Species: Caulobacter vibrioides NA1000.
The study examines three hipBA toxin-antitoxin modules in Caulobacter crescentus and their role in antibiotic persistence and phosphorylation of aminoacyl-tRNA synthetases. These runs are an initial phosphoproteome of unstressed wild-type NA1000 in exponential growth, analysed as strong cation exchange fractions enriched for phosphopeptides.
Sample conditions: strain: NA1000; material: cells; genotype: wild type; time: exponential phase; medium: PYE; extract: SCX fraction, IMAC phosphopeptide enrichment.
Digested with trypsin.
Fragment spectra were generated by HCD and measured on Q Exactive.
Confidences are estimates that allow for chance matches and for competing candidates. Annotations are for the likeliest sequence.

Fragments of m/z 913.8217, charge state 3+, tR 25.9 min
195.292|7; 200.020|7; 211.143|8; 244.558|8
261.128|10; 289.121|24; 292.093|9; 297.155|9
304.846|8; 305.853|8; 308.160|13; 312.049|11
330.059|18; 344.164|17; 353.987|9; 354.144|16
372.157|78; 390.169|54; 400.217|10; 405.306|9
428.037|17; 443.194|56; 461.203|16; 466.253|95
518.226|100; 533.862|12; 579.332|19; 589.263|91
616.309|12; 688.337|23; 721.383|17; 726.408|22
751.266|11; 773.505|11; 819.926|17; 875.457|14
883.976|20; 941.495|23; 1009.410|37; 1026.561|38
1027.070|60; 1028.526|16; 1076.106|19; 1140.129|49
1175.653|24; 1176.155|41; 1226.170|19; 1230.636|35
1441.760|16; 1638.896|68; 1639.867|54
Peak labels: {"int(PI)": 211.143, "a2": 261.128, "b2": 289.121, "b3-18": 372.157, "b3": 390.169, "b4-18": 443.194, "b4": 461.203, "y4": 466.253, "b5": 518.226, "y5": 579.332, "b6": 589.263, "b7": 688.337, "y6": 726.408, "y15(2+)": 819.926, "y16-17(2+)": 875.457, "y16(2+)": 883.976, "y8": 941.495, "y19(2+)": 1026.561, "y19(2+) 13C": 1027.070, "y9": 1028.526, "y20(2+)": 1076.106, "y22(2+)": 1140.129, "y23(2+)": 1175.653, "y23(2+) 13C": 1176.155, "y24(2+)": 1226.170, "y11": 1230.636}
Top hit: (+27.99)-M(+15.99)LTAGAVSVVKPTPITTSNTFLPGHR [fairly high, 90%]
Theoretical neutral mass: 2738.4425 Da; Share of listed intensity explained: 70%; Protein: Acyl esterase protein (CCNA_00989, A0A0H3C6W3); Observed mass: 2738.443 Da